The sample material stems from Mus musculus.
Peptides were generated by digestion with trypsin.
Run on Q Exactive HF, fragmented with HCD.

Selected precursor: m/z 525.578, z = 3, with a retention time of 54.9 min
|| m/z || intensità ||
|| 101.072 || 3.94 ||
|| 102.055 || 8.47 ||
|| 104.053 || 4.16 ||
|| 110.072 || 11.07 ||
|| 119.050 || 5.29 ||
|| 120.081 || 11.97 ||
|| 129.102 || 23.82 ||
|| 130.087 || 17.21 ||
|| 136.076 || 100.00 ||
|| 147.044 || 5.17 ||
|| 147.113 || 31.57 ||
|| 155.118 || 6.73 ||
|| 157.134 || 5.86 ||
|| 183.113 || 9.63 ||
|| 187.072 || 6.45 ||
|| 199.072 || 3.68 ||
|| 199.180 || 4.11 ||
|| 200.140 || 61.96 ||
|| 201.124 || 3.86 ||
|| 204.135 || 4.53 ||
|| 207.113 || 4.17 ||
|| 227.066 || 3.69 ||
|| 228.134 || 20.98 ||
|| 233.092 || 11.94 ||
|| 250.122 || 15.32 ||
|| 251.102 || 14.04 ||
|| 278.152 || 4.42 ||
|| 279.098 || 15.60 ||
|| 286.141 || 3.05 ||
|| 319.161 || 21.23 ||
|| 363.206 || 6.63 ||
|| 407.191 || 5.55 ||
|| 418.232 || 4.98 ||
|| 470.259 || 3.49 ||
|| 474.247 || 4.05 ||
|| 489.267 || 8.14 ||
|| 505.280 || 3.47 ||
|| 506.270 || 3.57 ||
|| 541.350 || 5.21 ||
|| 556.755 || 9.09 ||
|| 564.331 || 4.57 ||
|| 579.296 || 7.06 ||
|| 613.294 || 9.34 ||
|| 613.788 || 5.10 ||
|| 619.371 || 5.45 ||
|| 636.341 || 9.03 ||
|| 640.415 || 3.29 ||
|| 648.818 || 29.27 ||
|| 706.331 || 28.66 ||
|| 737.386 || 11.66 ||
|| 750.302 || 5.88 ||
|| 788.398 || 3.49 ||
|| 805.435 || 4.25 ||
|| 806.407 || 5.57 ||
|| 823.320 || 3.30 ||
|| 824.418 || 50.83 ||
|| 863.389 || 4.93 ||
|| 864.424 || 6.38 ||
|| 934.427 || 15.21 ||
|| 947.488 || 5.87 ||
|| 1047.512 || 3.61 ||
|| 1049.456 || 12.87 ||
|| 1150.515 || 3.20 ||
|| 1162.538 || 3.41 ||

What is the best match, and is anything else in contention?
YDAIYRGEEDLCK
Match probability: 99%
Lower-ranked matches: nothing close

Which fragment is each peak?
147.11 (y1 +K) | 250.12 (y2 +C) | 363.21 (y3 +L) | 556.76 (y9 2+) | 613.29 (y10 2+ +I) | 648.82 (y11 2+ +A) | 706.33 (y12 2+ +D) | 279.10 (b2 +YD) | 129.10 (y1-H2O) | 130.09 (y1-NH3) | 233.09 (y2-NH3) | 251.10 (a2) | 102.06 (immonium E) | 136.08 (immonium Y)